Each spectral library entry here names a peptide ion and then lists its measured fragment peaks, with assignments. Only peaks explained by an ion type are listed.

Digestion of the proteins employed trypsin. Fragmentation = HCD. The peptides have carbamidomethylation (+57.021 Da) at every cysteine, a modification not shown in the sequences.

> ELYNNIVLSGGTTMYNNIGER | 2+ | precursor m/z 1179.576
BEGIN PEAKS
175.1198/14 [y1]
215.1396/8 [a2]
229.0932/10 [NN internal]
243.1351/9 [b2]
278.1143/12 [YN internal]
342.1781/9 [NNI internal]
361.1854/21 [y3]
388.1867/6 [b3-H2O]
392.1573/14 [YNN internal]
406.1997/6 [b3]
441.2475/5 [NNIV internal]
474.2636/6 [y4]
502.2324/4 [b4-H2O]
505.2422/10 [LYNN internal]
520.2403/4 [b4]
588.3075/7 [y5]
616.2714/14 [b5-H2O]
617.2585/22 [b5-NH3]
634.2814/17 [b5]
684.3509/4 [y6-H2O]
685.3265/8 [y6-NH3]
702.3528/24 [y6]
719.3735/7 [a6]
729.3565/14 [b6-H2O]
730.3448/25 [b6-NH3]
747.3680/18 [b6]
829.4133/10 [b7-NH3]
846.4341/7 [b7]
865.4233/17 [y7]
996.4636/13 [y8]
1097.4955/14 [y9]
1198.5654/7 [y10]
1199.5643/8 [y10 iso1]
1255.5732/19 [y11]
1312.5952/58 [y12]
1381.6018/5 [y13-H2O]
1399.6296/88 [y13]
1494.7084/7 [y14-H2O]
1512.7145/100 [y14]
1593.7971/5 [y15-H2O]
1594.7697/6 [y15-NH3]
1611.7872/84 [y15]
1724.8733/14 [y16]
1838.9198/8 [y17]
END PEAKS
P(correct): 99%